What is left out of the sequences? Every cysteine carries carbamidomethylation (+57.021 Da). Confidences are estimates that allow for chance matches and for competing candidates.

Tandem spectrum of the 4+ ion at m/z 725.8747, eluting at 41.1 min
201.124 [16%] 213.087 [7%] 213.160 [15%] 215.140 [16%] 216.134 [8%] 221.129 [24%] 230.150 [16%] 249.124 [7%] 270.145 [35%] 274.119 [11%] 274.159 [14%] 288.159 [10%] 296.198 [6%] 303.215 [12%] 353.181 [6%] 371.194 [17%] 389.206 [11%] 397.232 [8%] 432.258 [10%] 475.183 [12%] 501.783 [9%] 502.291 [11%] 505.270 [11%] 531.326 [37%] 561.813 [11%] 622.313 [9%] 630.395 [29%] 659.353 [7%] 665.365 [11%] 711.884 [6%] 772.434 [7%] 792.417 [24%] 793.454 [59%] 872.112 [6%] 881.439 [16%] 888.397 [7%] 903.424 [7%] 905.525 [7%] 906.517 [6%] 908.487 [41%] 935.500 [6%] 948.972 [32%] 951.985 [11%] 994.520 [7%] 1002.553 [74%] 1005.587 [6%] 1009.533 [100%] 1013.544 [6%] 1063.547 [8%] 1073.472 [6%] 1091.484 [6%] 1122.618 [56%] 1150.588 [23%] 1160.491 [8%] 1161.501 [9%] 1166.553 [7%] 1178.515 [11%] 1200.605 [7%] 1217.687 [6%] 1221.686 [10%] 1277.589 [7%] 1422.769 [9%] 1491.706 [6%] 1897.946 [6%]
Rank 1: TSVTLSWTKPDFDGGSVITDYVVERK
Est. probability: 0.99
Other possibilities: none found
PTMs: none
Formula: C130H202N32O43
Calculated mass: 2899.4604 Da
Intensity explained: 61%
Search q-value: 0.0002
Measured neutral mass: 2899.470 Da
Labelled peaks: 1009.53 is y8, 793.45 is y6, 1122.62 is y9, 908.49 is y7, 531.33 is y4, 270.15 is b3-H2O, 948.97 is y17²⁺, 630.40 is y5, 371.19 is b4-H2O, 230.15 is internal TK, 201.12 is internal VT, 215.14 is internal TL, 213.16 is internal VI, 475.18 is internal PDFD, 303.22 is y2, 561.81 is y9²⁺, 505.27 is y8²⁺, 502.29 is b5, 389.21 is b4, 274.12 is internal SW, 432.26 is y3, 1221.69 is y10, 288.16 is b3, 1422.77 is y13, 1063.55 is y19²⁺, 397.23 is y6²⁺, 213.09 is internal PD, 711.88 is y13²⁺

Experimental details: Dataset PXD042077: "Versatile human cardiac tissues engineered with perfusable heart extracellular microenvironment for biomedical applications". The sample was taken from Sus scrofa domesticus. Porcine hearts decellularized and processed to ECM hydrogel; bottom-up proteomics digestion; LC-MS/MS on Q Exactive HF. Recorded for this sample: material: decellularized heart extracellular matrix hydrogel. Digestion protease: trypsin. Acquisition details: instrument Q Exactive HF, fragmentation HCD.